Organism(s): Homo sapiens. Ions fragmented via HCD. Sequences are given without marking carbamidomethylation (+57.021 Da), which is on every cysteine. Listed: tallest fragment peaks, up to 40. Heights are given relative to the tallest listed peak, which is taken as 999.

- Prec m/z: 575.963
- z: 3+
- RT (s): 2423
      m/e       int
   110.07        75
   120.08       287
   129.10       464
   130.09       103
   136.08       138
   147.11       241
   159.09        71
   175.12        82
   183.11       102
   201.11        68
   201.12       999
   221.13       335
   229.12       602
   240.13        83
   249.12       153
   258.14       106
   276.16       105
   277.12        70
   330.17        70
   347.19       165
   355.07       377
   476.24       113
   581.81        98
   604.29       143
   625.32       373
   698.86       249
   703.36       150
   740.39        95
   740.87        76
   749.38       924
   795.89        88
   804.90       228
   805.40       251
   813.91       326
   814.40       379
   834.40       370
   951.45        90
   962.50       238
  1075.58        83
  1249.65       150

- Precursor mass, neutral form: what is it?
  From (m/z − 1.00728) × 3 we get 1724.867 Da.

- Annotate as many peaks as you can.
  {"y7": 834.40, "y8 +K": 962.50, "y9 +L": 1075.58, "y10^2+ +S": 581.81, "y11 +S": 1249.65, "y11^2+": 625.32, "y12^2+ +F": 698.86, "y13^2+ +T": 749.38, "y14^2+ +E": 813.91, "b2 +VE": 229.12, "b3 +T": 330.17, "y2-H2O": 277.12, "y13-H2O^2+": 740.39, "y13-NH3^2+": 740.87, "y14-H2O^2+": 804.90, "y14-NH3^2+": 805.40, "a2": 201.12, "TF-CO internal": 221.13, "TF internal": 249.12, "F immonium": 120.08, "W immonium": 159.09, "y14^2+ isotope": 814.40}

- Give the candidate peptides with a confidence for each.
  VETFSSLKWAGKPFE
Estimated confidence: confident, 99%
Next best: none

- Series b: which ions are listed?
  b2 and b3.